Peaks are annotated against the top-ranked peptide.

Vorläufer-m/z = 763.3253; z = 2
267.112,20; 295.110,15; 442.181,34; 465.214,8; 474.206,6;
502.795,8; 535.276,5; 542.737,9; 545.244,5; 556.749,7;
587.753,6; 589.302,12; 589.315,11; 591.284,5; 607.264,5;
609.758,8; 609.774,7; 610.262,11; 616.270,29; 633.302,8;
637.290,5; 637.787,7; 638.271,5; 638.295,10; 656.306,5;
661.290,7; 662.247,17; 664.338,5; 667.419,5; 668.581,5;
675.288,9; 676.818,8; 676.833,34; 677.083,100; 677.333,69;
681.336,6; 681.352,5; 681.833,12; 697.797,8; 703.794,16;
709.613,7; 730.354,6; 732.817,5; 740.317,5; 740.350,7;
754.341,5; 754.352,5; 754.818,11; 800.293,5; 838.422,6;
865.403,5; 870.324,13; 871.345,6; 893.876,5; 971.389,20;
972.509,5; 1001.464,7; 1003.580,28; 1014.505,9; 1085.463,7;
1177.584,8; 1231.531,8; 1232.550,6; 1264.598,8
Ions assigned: 442.181 b3, 616.270 y11^2+, 971.389 y9, 267.112 a2, 662.247 y6, 703.794 b12^2+, 295.110 b2, 870.324 y8, 754.818 prec-NH3^2+, 610.262 b10^2+ M+1, 638.295 b5-H2O, 675.288 b11^2+, 542.737 y10^2+, 697.797 y12^2+, 1231.531 y11, 609.758 b10^2+, 1001.464 b8, 656.306 b5, 607.264 y11-H2O^2+
Peptide call: MYFLTAHHC[+57.0215]GMGT 99%
Molecular formula: C66H96N18O18S3
Mass error: +3.2 ppm
Cleavages seen: 10 of 12
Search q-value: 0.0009
Protein's organism: Achromobacter lyticus
Measured neutral mass: 1524.636 Da
Peptide ends: one end was not made by the enzyme

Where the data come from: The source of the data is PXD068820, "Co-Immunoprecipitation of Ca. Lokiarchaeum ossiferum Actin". The origin of the sample is Candidatus Lokiarchaeum ossiferum. The study asks which proteins interact with the archaeal actin homologue (Lokiactin) in the Asgard archaeon Candidatus Lokiarchaeum ossiferum, as part of work on actin-dependent protrusion dynamics and crawling motility. Formaldehyde-crosslinked enrichment cultures were lysed, and Lokiactin complexes were immunoprecipitated with an anti-Lokiactin antibody, with IgG beads as the negative control, in replicate pull-downs. Recorded for this sample: material: formaldehyde-crosslinked cell lysate; treatment: IgG beads (control); extract: immunoprecipitation, on-bead digest. Protein cleavage by trypsin. Mass spectrometer used: timsTOF HT.